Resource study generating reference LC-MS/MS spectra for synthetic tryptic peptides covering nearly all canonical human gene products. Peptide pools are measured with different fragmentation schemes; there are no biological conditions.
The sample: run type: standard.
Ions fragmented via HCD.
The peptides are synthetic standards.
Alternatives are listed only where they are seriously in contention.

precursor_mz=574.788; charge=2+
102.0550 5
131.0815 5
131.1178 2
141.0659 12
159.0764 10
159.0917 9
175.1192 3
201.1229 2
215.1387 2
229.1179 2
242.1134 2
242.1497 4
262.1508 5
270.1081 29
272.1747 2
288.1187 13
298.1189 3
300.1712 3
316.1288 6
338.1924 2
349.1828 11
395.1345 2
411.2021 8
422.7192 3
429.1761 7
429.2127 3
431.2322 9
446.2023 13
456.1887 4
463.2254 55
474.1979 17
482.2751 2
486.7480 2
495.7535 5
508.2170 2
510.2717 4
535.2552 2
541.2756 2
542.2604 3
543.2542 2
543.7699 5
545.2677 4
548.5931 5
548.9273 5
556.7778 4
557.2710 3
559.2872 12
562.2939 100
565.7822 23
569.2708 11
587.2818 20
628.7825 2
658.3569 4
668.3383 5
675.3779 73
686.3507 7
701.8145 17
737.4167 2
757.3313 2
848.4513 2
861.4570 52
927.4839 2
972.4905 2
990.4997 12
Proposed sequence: GTEWLVNSSR
Probability: 0.99
Modifications: none | Molecular formula: C49H77N15O17 | Monoisotopic mass: 1147.5622 Da | Observed mass: 1147.561 Da
Ions assigned: y1+ = 175.1192; y2+ = 262.1508; y3+ = 349.1828; y4+ = 463.2254; y5+ = 562.2939; y6+ = 675.3779; y6++ = 338.1924; y7+ = 861.4570; y7++ = 431.2322; y8+ = 990.4997; y8++ = 495.7535; b2+ = 159.0764; b3+ = 288.1187; b4+ = 474.1979; b5+ = 587.2818; b6+ = 686.3507; y4-NH3+ = 446.2023; y5-NH3+ = 545.2677; y6-NH3+ = 658.3569; y7-NH3++ = 422.7192; y8-H2O+ = 972.4905; y8-H2O++ = 486.7480; b2-H2O+ = 141.0659; b3-H2O+ = 270.1081; b4-H2O+ = 456.1887; b5-H2O+ = 569.2708; b6-H2O+ = 668.3383; a2+ = 131.0815; a5+ = 559.2872; p-H2O++ = 565.7822; internal-WL-CO = 272.1747; internal-EW-H2O = 298.1189; internal-WL = 300.1712; internal-EW = 316.1288; internal-EWL-H2O = 411.2021; internal-EWL = 429.2127; imm. E = 102.0550; imm. W = 159.0917